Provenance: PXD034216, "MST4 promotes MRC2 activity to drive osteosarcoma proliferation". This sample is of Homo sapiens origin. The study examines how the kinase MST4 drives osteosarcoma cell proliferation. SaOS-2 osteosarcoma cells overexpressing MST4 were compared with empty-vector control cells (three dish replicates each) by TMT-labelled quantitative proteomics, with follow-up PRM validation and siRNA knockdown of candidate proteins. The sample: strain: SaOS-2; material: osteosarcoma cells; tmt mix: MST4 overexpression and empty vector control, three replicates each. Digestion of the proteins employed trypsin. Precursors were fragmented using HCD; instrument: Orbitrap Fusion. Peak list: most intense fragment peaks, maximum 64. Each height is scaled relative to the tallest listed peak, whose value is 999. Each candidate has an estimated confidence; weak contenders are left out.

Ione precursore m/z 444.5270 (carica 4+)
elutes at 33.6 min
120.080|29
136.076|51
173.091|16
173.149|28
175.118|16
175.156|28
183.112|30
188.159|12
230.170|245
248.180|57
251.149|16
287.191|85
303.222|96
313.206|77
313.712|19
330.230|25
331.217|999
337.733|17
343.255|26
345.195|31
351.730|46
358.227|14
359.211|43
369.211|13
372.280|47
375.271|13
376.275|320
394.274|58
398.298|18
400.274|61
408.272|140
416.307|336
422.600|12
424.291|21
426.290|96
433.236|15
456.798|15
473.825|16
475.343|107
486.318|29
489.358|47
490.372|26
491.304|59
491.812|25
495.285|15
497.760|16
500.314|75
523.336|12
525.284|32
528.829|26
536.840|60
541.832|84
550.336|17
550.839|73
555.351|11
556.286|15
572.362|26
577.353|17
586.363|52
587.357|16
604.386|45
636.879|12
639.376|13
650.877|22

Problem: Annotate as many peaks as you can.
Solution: intact tag 230.17, b1 345.20, b2^2+ 351.73, y1 376.28, b3^2+ 408.27, b4^2+ 456.80, y2 475.34, b5^2+ 500.31, b6-18^2+ 541.83, b6^2+ 550.84, b7-18^2+ 577.35, y3-17 587.36, y3 604.39, b8^2+ 650.88

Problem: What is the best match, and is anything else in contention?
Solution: [+229.1629]-DK[+229.1629]LPSTAEVK[+229.1629] [high]

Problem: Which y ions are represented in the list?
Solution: y1, y2 and y3.